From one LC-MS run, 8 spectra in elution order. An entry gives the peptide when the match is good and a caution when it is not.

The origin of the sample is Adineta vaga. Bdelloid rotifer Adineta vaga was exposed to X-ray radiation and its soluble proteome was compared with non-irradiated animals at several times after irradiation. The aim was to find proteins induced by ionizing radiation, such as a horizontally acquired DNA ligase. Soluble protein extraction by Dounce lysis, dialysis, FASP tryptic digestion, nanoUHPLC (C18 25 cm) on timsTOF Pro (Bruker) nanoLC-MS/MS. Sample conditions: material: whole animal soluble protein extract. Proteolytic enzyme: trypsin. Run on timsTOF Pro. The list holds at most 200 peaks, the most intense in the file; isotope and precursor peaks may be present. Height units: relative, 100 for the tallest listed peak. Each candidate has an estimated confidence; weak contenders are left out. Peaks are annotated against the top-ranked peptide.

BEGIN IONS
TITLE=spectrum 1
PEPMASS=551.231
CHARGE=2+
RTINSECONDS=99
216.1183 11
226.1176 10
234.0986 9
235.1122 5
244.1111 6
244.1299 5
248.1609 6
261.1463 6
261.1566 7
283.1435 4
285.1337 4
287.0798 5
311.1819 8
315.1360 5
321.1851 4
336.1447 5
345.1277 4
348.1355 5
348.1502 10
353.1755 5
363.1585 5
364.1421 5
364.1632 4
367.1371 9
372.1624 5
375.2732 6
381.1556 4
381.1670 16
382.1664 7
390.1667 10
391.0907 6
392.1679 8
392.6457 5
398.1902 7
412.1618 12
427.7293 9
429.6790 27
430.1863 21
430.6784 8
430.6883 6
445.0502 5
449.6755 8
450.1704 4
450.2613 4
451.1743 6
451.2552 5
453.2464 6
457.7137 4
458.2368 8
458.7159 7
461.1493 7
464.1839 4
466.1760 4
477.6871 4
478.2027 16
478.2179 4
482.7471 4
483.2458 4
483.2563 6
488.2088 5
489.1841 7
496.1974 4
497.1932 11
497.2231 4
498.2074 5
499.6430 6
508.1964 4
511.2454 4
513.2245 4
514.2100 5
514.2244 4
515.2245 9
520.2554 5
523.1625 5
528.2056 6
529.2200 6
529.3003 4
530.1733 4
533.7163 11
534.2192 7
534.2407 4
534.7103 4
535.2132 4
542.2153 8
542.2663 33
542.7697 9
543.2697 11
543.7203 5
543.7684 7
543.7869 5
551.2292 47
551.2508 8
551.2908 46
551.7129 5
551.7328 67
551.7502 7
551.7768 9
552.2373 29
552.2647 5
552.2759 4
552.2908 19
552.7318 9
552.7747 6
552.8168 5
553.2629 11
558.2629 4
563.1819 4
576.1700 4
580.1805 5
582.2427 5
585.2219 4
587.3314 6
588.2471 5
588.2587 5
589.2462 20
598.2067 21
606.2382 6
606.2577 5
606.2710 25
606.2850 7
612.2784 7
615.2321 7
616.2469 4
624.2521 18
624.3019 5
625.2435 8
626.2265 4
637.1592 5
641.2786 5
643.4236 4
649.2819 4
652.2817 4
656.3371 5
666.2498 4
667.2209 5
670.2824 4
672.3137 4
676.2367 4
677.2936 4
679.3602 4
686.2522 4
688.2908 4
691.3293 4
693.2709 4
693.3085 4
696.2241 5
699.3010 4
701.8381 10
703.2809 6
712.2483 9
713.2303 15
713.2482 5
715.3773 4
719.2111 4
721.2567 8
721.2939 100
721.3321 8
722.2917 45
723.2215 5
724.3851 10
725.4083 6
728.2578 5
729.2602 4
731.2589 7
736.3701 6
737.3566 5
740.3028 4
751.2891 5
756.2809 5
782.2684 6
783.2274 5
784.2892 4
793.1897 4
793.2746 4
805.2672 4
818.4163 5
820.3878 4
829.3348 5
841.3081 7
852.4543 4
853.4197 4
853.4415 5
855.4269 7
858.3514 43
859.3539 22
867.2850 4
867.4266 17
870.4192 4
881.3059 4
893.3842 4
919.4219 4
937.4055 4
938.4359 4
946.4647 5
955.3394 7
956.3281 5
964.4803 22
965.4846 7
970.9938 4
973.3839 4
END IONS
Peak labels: 261.16 is y2+ | 478.20 is y4+ | 606.27 is y5+ | 721.29 is y6+ | 858.35 is y7+ | 429.68 is y7++ | 244.11 is b2+ | 381.17 is b3+ | 496.20 is b4+ | 624.25 is b5+ | 784.29 is b6+ | 392.65 is b6++ | 841.31 is b7+ | 955.34 is b8+ | 244.13 is y2-NH3+ | 589.25 is y5-NH3+ | 514.21 is y8-NH3++ | 363.16 is b3-H2O+ | 606.24 is b5-H2O+ | 353.18 is a3+ | 551.23 is p++ | 382.17 is b3+ iso1 | 722.29 is y6+ iso1 | 859.35 is y7+ iso1
Rank 1: GWHN[+0.9840]QC[+57.0215]GNK
Reliability: probable, 95%
Backbone bonds with an ion: 7 of 8

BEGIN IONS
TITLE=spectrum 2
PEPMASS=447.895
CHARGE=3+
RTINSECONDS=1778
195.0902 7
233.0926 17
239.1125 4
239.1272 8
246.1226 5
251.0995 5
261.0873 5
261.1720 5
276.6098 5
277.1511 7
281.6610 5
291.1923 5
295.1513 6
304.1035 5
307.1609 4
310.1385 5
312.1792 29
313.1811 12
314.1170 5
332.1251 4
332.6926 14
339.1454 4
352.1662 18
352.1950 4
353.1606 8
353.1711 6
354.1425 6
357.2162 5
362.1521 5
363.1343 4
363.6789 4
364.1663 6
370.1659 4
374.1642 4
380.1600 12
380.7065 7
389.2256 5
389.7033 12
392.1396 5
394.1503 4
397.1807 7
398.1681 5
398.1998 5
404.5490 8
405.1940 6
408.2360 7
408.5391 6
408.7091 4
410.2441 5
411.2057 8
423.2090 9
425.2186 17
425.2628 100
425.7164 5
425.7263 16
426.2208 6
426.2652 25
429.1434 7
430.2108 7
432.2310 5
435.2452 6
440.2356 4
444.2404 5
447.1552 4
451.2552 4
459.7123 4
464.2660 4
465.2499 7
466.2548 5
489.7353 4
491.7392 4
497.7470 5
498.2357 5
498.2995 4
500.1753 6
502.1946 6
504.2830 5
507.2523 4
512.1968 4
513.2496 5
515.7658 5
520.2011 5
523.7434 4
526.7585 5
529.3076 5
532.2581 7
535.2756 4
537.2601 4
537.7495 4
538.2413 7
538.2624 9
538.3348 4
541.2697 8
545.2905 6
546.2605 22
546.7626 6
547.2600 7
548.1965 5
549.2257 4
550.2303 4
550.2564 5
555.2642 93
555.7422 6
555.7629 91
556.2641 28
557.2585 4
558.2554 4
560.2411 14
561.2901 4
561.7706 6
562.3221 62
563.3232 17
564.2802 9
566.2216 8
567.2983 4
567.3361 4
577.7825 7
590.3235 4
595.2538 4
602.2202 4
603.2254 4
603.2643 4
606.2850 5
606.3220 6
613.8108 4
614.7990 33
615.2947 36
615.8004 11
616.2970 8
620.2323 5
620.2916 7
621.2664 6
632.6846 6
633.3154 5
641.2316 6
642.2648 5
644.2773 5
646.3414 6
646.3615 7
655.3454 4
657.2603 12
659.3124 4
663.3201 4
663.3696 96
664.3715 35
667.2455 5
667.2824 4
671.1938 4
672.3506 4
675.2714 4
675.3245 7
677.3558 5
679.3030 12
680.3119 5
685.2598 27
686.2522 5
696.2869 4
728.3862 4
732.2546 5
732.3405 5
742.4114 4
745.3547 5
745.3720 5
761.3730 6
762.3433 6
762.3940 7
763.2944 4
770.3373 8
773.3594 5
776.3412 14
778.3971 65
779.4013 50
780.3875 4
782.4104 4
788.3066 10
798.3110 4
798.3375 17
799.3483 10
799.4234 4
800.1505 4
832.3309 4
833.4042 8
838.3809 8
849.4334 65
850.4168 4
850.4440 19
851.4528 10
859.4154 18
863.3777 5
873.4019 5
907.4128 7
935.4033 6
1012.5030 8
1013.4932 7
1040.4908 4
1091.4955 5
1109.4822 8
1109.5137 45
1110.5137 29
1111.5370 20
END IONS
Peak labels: 312.18 is y2+ | 425.26 is y3+ | 562.32 is y4+ | 281.66 is y4++ | 663.37 is y5+ | 778.40 is y6+ | 389.70 is y6++ | 849.43 is y7+ | 425.22 is y7++ | 1012.50 is y8+ | 541.27 is y9++ | 614.80 is y10++ | 564.28 is b5+ | 679.30 is b6+ | 295.15 is y2-NH3+ | 408.24 is y3-NH3+ | 545.29 is y4-NH3+ | 646.34 is y5-NH3+ | 761.37 is y6-NH3+ | 497.75 is y8-H2O++ | 498.24 is y8-NH3++ | 532.26 is y9-H2O++ | 606.29 is y10-NH3++ | 762.34 is b7-H2O+ | 233.09 is int(S[-18.0106]Y) | 239.11 is int(TH) | 354.14 is int(DTH) | 362.15 is int(FS[-18.0106]Y-H2O) | 380.16 is int(FS[-18.0106]Y) | 313.18 is y2+ iso1 | 425.72 is y7++ iso1 | 563.32 is y4+ iso1 | 615.29 is y10++ iso1 | 615.80 is y10++ iso2 | 616.30 is y10++ iso3 | 664.37 is y5+ iso1 | 680.31 is b6+ iso1 | 779.40 is y6+ iso1 | 850.44 is y7+ iso1 | 851.45 is y7+ iso2
Rank 1: LFS[-18.0106]YADTHLHR
Reliability: likely, 80%
Other candidates: something unlisted (unlikely, 20%)

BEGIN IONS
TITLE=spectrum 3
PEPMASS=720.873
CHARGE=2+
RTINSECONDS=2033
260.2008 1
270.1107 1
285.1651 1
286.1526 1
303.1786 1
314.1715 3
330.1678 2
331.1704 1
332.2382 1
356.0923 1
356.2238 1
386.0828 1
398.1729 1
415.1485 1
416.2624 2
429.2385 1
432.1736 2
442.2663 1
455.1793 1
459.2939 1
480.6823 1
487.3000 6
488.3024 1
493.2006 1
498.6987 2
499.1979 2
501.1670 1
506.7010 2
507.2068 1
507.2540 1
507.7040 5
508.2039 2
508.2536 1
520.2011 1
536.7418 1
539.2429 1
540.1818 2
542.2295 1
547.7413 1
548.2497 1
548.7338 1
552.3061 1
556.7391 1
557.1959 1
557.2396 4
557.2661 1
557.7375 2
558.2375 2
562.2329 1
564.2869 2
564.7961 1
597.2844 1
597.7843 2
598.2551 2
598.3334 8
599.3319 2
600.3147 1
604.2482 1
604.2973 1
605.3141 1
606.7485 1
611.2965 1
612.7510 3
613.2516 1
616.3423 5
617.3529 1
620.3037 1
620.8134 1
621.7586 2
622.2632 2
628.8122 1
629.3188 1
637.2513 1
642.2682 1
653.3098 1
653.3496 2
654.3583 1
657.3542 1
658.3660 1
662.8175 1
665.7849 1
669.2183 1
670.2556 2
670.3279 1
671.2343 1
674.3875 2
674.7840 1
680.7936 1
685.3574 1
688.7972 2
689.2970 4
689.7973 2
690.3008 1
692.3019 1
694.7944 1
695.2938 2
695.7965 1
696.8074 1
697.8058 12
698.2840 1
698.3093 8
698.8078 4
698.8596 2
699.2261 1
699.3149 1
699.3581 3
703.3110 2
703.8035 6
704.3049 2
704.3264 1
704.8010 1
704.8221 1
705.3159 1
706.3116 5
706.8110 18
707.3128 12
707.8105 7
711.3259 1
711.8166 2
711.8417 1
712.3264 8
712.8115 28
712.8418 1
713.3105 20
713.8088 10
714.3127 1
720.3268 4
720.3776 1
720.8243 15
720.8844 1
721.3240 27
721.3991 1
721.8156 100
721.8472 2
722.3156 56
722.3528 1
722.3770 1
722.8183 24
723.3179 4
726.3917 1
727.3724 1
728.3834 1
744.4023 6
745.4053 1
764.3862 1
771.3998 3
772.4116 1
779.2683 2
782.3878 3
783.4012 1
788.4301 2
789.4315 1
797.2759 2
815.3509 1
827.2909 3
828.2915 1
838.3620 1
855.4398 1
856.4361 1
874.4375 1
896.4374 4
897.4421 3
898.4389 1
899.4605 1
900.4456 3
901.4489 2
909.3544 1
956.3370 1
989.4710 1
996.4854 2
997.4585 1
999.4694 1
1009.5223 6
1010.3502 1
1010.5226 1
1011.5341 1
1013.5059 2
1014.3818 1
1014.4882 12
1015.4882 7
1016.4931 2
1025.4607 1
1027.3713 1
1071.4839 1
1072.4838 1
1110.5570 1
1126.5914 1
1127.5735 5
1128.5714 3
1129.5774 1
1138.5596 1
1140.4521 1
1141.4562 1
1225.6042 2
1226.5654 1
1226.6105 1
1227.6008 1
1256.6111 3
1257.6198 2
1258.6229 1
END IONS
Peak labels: none made
Rank 1: unassigned

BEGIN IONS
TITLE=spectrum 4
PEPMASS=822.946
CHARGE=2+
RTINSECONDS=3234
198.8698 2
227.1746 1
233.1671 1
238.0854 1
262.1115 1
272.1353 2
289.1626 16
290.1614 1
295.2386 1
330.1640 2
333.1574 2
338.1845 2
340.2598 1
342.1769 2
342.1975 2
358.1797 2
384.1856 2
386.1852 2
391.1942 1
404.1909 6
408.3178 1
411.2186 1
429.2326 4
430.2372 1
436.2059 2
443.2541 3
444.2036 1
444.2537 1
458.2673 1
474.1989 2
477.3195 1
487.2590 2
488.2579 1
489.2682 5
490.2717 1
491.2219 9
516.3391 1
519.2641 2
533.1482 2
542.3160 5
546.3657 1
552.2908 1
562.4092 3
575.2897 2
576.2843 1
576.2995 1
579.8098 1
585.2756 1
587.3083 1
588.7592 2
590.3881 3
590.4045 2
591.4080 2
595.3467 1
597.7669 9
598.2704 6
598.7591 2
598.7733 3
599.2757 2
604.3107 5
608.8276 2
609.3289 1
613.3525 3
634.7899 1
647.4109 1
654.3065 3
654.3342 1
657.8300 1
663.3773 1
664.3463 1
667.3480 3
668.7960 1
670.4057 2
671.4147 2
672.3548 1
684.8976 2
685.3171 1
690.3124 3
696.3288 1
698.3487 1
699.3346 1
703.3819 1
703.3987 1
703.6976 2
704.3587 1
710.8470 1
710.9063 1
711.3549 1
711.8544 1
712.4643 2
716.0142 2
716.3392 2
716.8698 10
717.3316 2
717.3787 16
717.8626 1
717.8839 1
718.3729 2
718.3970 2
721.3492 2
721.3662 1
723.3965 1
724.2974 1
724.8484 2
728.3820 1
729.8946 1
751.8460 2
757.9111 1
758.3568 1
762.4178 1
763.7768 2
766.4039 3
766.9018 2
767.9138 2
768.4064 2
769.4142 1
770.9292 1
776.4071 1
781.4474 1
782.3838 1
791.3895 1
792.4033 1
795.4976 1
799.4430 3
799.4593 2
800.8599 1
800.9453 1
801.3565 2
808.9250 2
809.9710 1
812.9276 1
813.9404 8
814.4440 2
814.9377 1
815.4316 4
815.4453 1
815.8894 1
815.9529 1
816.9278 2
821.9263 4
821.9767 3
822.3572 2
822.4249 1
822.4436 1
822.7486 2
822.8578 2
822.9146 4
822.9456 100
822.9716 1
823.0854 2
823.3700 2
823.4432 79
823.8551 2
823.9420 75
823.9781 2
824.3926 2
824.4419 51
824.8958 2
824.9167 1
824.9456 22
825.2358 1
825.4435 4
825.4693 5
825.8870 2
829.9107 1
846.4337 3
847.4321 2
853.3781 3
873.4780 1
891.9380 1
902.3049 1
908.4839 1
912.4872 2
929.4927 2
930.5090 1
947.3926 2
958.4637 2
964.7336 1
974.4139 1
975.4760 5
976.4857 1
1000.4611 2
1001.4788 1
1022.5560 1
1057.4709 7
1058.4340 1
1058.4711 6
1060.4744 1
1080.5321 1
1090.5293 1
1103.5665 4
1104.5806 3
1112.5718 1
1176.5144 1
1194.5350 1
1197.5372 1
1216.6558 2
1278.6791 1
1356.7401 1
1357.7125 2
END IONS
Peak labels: 289.16 is y2+ | 404.19 is y3+ | 491.22 is y4+ | 604.31 is y5+ | 717.38 is y6+ | 846.43 is y7+ | 975.48 is y8+ | 1103.57 is y9+ | 552.29 is y9++ | 1216.66 is y10+ | 608.83 is y10++ | 716.87 is y12++ | 766.40 is y13++ | 429.23 is b4+ | 542.32 is b5+ | 670.41 is b6+ | 799.46 is b7+ | 1356.74 is b12+ | 272.14 is y2-NH3+ | 474.20 is y4-NH3+ | 958.46 is y8-NH3+ | 657.83 is y11-NH3++ | 411.22 is b4-H2O+ | 781.45 is b7-H2O+ | 813.94 is p-H2O++ | 822.95 is p++ | 227.17 is int(LL) | 330.16 is int(TDL) | 443.25 is int(ELLS) | 430.24 is b4+ iso1 | 444.25 is int(ELLS) iso1 | 609.33 is y10++ iso1 | 671.41 is b6+ iso1 | 766.90 is y13++ iso1 | 814.44 is p-H2O++ iso1 | 847.43 is y7+ iso1 | 976.49 is y8+ iso1
Rank 1: LVTDLKEELLSN[+0.9840]NR
Reliability: confident, 99%
Backbone bonds with an ion: 11 of 13

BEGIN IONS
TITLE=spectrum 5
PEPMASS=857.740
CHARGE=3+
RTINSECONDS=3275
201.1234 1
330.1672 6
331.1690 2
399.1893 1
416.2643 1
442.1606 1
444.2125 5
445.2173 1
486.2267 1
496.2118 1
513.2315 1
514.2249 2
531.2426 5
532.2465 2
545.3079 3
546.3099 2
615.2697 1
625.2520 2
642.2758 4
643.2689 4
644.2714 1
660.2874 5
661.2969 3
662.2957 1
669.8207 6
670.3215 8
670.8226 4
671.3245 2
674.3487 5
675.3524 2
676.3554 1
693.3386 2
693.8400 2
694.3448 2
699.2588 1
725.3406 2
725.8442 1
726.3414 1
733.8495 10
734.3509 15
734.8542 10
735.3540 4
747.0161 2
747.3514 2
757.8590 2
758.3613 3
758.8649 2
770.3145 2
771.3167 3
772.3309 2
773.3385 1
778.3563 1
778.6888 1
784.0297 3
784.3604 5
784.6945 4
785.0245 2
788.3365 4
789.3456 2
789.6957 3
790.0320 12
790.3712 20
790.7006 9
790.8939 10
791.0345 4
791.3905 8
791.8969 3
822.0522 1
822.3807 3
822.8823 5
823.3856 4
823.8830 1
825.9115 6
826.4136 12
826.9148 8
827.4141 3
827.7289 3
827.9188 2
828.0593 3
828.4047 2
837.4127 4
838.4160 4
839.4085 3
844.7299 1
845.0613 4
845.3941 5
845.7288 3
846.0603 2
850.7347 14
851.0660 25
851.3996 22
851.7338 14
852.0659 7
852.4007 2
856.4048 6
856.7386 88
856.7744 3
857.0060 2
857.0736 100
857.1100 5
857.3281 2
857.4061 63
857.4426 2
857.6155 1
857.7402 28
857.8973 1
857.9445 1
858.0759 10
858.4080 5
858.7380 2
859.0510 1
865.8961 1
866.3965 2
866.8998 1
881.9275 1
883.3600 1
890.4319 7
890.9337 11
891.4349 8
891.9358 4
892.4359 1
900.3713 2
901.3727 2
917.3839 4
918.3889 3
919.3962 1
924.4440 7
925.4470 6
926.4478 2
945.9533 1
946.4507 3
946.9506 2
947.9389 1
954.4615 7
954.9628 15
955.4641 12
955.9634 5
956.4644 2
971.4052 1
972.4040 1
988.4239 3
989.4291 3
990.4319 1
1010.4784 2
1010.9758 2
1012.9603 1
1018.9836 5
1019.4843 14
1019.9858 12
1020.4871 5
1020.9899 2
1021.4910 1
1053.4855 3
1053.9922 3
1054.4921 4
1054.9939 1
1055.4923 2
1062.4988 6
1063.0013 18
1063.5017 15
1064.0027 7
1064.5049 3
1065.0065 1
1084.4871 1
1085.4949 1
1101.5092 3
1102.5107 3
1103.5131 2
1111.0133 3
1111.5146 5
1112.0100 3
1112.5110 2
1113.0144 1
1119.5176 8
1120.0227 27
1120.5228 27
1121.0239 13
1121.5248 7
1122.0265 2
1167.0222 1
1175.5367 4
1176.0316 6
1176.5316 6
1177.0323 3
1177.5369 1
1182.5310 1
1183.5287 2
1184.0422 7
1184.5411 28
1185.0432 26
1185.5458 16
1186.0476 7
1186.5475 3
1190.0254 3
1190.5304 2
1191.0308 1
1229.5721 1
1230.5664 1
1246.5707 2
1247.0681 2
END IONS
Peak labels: 416.26 is y3+ | 545.31 is y4+ | 674.35 is y5+ | 837.41 is y6+ | 924.44 is y7+ | 1053.49 is y8+ | 1182.53 is y9+ | 669.82 is y10++ | 733.85 is y11++ | 201.12 is b2+ | 330.17 is b3+ | 725.34 is y11-NH3++ | 790.37 is y12-H2O++ | 1190.03 is b20-NH3++ | 331.17 is b3+ iso1 | 546.31 is y4+ iso1 | 670.32 is y10++ iso1 | 670.82 is y10++ iso2 | 671.32 is y10++ iso3 | 675.35 is y5+ iso1 | 676.36 is y5+ iso2 | 725.84 is y11-NH3++ iso1 | 726.34 is y11-NH3++ iso2 | 734.35 is y11++ iso1 | 734.85 is y11++ iso2 | 735.35 is y11++ iso3 | 838.42 is y6+ iso1 | 925.45 is y7+ iso1 | 926.45 is y7+ iso2 | 1054.49 is y8+ iso1 | 1055.49 is y8+ iso2 | 1183.53 is y9+ iso1 | 1190.53 is b20-NH3++ iso1 | 1191.03 is b20-NH3++ iso2
Rank 1: SLEVSEQEAMQREESYEEQIR as its M+1 isotope
Reliability: probable, 85%
Other candidates: something unlisted (unlikely, 15%)
Backbone bonds with an ion: 11 of 20

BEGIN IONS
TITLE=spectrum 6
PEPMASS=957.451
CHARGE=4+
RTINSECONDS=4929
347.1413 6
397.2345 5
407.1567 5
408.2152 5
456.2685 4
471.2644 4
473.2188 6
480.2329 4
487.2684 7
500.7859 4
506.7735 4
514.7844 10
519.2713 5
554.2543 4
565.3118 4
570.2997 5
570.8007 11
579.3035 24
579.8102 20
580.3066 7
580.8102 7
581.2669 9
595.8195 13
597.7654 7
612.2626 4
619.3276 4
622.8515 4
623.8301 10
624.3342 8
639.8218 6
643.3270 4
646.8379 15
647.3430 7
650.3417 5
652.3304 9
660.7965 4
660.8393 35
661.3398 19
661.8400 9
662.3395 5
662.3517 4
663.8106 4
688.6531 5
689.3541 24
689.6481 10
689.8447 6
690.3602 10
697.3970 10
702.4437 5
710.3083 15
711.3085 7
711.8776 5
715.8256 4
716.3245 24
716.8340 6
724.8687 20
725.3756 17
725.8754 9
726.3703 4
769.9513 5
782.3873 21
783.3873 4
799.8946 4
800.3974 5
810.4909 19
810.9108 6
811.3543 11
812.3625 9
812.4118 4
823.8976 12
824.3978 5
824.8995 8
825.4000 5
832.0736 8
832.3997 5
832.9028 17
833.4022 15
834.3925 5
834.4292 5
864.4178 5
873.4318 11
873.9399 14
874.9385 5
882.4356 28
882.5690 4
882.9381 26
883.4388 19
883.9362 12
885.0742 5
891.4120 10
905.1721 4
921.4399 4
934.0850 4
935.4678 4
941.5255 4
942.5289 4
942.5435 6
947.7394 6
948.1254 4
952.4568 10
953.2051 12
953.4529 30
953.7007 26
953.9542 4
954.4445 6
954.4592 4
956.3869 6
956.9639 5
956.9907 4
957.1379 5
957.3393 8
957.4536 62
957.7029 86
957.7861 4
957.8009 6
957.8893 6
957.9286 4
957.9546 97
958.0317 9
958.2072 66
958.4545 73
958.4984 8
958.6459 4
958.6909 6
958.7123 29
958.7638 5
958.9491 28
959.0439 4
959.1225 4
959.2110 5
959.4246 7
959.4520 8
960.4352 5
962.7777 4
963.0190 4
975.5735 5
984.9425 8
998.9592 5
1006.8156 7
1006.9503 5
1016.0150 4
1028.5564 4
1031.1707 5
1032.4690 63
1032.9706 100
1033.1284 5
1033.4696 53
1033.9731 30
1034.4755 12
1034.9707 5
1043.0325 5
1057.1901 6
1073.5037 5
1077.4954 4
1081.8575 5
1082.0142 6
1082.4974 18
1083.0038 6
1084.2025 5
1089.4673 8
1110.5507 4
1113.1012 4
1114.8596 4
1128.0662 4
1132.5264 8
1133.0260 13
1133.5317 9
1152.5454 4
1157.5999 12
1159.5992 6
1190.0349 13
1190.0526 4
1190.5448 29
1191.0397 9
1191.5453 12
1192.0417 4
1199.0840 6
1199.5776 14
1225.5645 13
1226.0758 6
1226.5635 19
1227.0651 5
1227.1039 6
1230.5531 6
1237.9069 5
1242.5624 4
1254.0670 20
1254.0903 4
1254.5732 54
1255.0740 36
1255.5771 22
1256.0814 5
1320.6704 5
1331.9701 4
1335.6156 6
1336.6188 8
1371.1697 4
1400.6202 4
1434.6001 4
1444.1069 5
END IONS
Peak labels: none made
Rank 1: none found

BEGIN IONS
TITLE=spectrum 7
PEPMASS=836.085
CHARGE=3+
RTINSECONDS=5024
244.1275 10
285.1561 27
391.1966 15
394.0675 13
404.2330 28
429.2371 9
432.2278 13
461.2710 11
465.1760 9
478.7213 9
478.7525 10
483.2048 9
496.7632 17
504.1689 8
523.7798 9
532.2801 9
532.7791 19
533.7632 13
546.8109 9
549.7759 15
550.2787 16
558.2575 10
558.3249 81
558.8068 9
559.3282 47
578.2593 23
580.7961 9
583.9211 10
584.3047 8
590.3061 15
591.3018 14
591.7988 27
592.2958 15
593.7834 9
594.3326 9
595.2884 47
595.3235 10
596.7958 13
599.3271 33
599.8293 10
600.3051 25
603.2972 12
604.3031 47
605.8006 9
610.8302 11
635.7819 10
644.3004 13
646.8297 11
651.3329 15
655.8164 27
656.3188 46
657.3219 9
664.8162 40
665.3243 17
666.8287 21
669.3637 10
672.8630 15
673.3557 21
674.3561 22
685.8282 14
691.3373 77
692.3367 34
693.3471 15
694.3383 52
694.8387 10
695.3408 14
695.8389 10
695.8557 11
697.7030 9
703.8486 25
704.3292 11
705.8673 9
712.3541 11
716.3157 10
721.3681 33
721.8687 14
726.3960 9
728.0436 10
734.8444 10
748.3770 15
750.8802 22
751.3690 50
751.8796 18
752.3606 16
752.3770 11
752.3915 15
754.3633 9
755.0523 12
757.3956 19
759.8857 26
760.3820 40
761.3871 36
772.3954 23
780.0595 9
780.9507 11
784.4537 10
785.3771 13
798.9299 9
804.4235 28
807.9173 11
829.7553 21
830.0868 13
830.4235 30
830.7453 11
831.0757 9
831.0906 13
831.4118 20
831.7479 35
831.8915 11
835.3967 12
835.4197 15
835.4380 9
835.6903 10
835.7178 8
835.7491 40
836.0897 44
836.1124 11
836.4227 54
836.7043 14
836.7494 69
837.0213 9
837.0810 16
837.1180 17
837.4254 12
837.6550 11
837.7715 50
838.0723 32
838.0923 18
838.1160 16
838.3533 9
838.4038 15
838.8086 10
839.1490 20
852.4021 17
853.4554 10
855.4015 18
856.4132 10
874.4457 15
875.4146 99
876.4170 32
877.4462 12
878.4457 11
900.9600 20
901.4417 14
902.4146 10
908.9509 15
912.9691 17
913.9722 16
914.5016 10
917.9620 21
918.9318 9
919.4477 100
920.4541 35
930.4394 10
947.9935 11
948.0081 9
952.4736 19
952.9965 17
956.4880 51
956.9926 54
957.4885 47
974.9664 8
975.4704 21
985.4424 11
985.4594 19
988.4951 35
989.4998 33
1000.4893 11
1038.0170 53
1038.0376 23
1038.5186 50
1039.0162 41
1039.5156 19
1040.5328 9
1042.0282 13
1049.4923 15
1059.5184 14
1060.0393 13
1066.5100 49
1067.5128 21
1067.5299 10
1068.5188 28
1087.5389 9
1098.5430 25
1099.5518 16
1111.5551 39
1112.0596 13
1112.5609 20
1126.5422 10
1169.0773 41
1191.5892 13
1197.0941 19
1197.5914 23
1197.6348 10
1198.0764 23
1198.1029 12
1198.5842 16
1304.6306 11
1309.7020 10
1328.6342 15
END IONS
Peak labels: none made
Rank 1: unassigned

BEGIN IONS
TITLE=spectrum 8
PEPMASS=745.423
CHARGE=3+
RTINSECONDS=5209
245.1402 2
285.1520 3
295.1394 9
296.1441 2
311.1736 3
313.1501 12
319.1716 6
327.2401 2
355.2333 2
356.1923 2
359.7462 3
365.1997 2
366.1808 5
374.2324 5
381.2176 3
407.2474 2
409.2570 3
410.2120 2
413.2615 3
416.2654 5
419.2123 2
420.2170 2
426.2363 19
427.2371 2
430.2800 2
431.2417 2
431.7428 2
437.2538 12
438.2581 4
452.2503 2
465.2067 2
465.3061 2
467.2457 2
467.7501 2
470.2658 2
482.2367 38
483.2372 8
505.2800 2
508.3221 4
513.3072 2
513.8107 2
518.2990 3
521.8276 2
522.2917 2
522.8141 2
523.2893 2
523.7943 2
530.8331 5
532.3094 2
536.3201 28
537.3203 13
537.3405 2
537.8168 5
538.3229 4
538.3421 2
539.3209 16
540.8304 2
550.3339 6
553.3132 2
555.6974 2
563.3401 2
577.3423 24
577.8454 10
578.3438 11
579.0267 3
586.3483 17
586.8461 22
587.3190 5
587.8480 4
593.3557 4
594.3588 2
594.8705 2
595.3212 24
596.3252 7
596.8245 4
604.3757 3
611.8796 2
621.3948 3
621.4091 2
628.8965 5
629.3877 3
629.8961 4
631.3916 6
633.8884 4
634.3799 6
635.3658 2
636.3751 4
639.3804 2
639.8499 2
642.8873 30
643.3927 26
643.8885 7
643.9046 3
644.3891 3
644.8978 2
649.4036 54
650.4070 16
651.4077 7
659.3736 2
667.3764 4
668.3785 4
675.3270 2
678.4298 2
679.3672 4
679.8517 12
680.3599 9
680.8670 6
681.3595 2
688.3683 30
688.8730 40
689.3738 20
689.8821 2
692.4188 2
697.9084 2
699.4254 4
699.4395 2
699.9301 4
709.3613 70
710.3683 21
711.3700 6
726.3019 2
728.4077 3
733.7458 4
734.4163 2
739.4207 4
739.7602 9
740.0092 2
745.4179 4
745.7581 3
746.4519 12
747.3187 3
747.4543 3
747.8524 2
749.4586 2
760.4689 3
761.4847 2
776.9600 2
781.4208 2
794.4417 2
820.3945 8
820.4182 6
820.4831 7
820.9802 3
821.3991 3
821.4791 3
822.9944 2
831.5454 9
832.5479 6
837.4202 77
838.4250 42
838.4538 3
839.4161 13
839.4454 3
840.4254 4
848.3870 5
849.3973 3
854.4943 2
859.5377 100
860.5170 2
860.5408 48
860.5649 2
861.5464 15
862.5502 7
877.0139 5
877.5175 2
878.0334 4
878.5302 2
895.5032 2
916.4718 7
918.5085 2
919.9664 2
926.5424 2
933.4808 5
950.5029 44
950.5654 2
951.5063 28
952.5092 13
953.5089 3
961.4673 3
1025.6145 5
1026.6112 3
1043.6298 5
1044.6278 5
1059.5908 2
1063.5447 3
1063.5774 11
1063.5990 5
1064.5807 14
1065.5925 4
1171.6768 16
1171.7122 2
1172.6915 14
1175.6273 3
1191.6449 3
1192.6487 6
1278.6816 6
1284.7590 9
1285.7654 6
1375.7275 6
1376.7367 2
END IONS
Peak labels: none made
Rank 1: no reliable match